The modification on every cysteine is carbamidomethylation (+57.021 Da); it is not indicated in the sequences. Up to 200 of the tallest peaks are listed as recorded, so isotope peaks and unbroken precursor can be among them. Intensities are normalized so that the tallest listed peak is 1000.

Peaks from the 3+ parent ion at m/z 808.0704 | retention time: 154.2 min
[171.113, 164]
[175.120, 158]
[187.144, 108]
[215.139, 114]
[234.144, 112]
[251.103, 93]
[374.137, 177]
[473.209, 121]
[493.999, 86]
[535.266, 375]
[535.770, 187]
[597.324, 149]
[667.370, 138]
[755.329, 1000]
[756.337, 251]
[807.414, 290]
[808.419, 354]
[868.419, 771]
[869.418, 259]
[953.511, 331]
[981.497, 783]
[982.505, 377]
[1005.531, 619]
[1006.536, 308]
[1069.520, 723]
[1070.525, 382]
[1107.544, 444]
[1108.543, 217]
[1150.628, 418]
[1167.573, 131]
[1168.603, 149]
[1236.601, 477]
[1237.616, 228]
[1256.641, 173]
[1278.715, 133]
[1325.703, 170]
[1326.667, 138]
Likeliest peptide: [Gln->pyro-Glu]-QRGDLSDLIWSVPEM[Oxidation]VSYLSK
P(correct): 0.90
Modifications: cyclisation to pyroglutamate on the N-terminus and oxidation on M15
Molecular formula: C108H168N26O35S
Monoisotopic mass: 2421.1886 Da
Error: +0.3 ppm
Intensity explained: 59%
Bond coverage: 8 of 20
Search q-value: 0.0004
Source protein: Probable 2-keto-4-pentenoate hydratase / 2-oxohepta-3-ene-1,7-dioic acid hydratase (Catechol pathway) oxidoreductase protein (Rmet_0279, Q1LRR1)
Organism: Cupriavidus metallidurans
Observed mass: 2421.189 Da
Order not fixed by the main ion series: Q1-D7, P13-V16, S17-L19, S20-K21
Fragment annotation: 234.144 [y2]; 251.103 [SY internal]; 374.137 [PEM[Oxidation] internal]; 473.209 [VPEM[Oxidation] internal]; 535.266 [y9^2+]; 535.770 [y9^2+ 13C]; 597.324 [y5]; 755.329 [b7]; 756.337 [b7 13C]; 868.419 [b8]; 869.418 [b8 13C]; 981.497 [b9]; 982.505 [b9 13C]; 1069.520 [y9]; 1070.525 [y9 13C]; 1167.573 [b10]; 1168.603 [y10]; 1236.601 [b11-H2O]

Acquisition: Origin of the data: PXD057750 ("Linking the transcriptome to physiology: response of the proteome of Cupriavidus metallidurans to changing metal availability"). The specimen is from Cupriavidus metallidurans CH34. Sample conditions: medium: Tris-buffered mineral salt medium with sodium gluconate. Digestion was done with trypsin. The fragmentation method was HCD, and the measurements were made on Orbitrap Exploris 480.